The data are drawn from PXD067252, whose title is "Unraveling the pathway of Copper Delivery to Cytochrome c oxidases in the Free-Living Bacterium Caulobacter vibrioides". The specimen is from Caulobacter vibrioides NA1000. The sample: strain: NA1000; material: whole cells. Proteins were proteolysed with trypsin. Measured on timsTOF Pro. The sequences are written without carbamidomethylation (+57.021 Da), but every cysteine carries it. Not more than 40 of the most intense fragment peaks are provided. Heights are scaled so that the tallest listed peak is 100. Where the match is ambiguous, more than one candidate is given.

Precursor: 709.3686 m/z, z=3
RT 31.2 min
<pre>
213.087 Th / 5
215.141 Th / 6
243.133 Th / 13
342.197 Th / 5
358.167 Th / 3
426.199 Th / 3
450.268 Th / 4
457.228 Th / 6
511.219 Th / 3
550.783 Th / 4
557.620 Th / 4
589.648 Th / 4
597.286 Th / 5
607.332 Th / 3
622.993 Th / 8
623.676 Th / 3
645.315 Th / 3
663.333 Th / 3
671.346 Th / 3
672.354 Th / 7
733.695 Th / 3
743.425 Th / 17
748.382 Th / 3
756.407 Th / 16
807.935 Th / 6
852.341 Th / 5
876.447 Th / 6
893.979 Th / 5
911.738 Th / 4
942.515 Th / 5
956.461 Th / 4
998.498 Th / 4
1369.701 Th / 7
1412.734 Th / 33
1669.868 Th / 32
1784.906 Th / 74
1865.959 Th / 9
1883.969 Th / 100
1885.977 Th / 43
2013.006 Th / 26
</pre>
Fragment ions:
y6	743.425
y9^2 +NQD	550.783
y10^2 +I	607.332
y11^2 +Q	671.346
y12 +A	1412.734
y13^2 +V	756.407
y15 +GT	1669.868
y16 +D	1784.906
y17 +V	1883.969
y18 +E	2013.006
b2 +LE	243.133
b3 +V	342.197
b4 +D	457.228
y17-H2O	1865.959
y18-NH3^2	998.498
b6-H2O	597.286
a2	215.141
Best candidate: LEVDGTVAQINQDGQLNRR [high]
Modified residues: none
Theoretical neutral mass: 2125.0876 Da
Neutral mass: 2125.084 Da
Order not shown by the fragments: G5-T6, N11-D13, G14-R19